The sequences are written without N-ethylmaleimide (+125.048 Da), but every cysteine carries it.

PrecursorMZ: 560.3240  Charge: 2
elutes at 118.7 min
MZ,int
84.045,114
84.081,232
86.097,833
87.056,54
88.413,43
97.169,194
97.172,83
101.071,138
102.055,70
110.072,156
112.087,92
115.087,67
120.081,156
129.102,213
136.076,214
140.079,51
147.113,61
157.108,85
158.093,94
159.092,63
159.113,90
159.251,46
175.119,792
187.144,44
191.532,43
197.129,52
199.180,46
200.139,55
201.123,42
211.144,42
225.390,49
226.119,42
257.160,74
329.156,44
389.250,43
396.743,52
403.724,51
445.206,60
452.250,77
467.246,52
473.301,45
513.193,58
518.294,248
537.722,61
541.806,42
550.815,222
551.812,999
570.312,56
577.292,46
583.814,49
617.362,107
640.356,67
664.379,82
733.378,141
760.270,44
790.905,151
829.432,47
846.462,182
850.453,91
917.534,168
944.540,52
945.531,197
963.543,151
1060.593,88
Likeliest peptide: RLWNYLVR (prob. 99%)
PTMs: none
Elemental formula: C53H82N16O11
Monoisotopic mass: 1118.6349 Da
Precursor mass error: -1.3 ppm
Share of listed intensity explained: 54%
Cleavages seen: 7 of 7
Protein match: Uncharacterized protein DmX (Rbcn-3A, Q24593)
Location: 2989-2996
Stretches of unproven order: none
Annotation: 551.81 prec-NH3 2+, 86.10 immonium L/I, 175.12 y1, 136.08 immonium Y, 945.53 b7, 846.46 b6, 917.53 a7, 963.54 y7, 733.38 b5, 158.09 y1-NH3, 112.09 immonium R-NH3, 850.45 y6, 157.11 y1-H2O, 664.38 y5, 257.16 y2-NH3, 159.09 immonium W, 570.31 b4, 87.06 immonium N, 829.43 b6-NH3

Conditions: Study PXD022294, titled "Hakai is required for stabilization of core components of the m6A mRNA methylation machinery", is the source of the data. In terms of species, the sample is from Drosophila melanogaster. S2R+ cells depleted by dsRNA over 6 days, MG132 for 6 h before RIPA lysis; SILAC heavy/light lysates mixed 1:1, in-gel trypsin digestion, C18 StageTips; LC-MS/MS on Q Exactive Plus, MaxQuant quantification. Sample conditions: strain: S2R+; material: cells; genotype: control knockdown (lacZ dsRNA). Protease used: trypsin. Spectra from Q Exactive Plus, fragmentation method HCD.